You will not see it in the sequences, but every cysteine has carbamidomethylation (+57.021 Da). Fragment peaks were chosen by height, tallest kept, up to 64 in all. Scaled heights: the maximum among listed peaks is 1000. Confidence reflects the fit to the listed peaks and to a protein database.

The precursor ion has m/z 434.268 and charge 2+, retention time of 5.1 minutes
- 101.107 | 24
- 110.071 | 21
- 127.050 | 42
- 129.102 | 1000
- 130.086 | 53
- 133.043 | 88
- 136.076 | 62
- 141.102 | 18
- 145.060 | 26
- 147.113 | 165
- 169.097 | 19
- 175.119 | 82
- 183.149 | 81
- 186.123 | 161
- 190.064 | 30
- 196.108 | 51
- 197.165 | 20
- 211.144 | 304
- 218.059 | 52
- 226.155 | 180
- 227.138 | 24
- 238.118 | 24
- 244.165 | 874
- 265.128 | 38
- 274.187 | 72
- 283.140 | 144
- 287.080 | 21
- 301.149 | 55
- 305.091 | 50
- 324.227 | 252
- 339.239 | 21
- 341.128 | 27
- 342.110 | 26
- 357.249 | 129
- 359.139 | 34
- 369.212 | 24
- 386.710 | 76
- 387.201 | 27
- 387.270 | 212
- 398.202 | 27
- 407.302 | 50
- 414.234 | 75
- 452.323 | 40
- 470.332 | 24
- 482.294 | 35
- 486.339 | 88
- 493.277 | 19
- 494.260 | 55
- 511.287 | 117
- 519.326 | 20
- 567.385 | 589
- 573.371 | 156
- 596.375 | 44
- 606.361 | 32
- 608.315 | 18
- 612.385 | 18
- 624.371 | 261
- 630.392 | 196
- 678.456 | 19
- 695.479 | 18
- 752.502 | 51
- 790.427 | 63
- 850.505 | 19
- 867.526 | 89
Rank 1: DGKPLLPK
Assignment confidence: confident
Competing matches: -
Chemical formula: C40H70N10O11 | Calculated monoisotopic mass: 866.5226 Da | Explained intensity: 64% | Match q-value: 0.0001
Marked peaks: 147.11 [y1], 244.17 [y2], 357.25 [y3], 470.33 [y4], 567.39 [y5], 695.48 [y6], 752.50 [y7], 301.15 [b3], 398.20 [b4], 511.29 [b5], 624.37 [b6], 129.10 [y1-H2O], 130.09 [y1-NH3], 226.16 [y2-H2O], 227.14 [y2-NH3], 339.24 [y3-H2O], 452.32 [y4-H2O], 678.46 [y6-NH3], 283.14 [b3-H2O], 493.28 [b5-H2O], 494.26 [b5-NH3], 606.36 [b6-H2O], 145.06 [a2], 596.38 [a6], 867.53 [p], 324.23 [internal PLL], 101.11 [imm(K)]

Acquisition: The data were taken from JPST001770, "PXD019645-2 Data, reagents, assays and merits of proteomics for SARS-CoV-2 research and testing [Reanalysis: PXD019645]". Cell line proteomes, deep-scale with peptide fractionation; LC-MS/MS on an Orbitrap Fusion Lumos; reanalysed with MaxQuant. The proteins had been digested by trypsin. Instrument | Orbitrap Fusion Lumos.